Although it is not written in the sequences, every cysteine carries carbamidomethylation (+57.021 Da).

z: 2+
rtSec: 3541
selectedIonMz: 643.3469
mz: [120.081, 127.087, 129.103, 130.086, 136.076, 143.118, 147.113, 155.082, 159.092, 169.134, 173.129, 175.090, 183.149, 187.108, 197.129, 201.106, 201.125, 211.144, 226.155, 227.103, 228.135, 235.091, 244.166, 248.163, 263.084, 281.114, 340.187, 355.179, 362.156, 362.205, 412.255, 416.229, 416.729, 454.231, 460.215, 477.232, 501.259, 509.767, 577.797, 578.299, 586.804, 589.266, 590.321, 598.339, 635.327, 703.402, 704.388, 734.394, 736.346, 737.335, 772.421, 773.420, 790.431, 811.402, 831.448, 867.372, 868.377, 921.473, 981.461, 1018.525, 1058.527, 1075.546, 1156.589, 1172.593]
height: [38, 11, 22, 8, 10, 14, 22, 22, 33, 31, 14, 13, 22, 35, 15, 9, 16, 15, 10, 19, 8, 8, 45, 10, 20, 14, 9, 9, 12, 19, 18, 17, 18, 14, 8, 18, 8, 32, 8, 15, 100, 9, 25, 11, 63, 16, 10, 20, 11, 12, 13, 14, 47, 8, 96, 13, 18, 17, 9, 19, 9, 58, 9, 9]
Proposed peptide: LPGPMSLIDNTK (secure, 99%)
Modified residues: none
Precursor error: +3.5 ppm
Observed mass: 1284.679 Da
Residues whose order the peaks leave open: none
Annotation: y1 147.11, y2 248.16, y3 362.21, y4 477.23, y5 590.32, y6 703.40, y7 790.43, y8 921.47, y9 1018.53, y9(2+) 509.77, y10 1075.55, y11 1172.59, y11(2+) 586.80, b2 211.14, y1-18 129.10, y1-17 130.09, y7-18 772.42, y10-17 1058.53, y11-18(2+) 577.80, a2 183.15

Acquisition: The sample material stems from Homo sapiens. MS/MS fragmentation: HCD.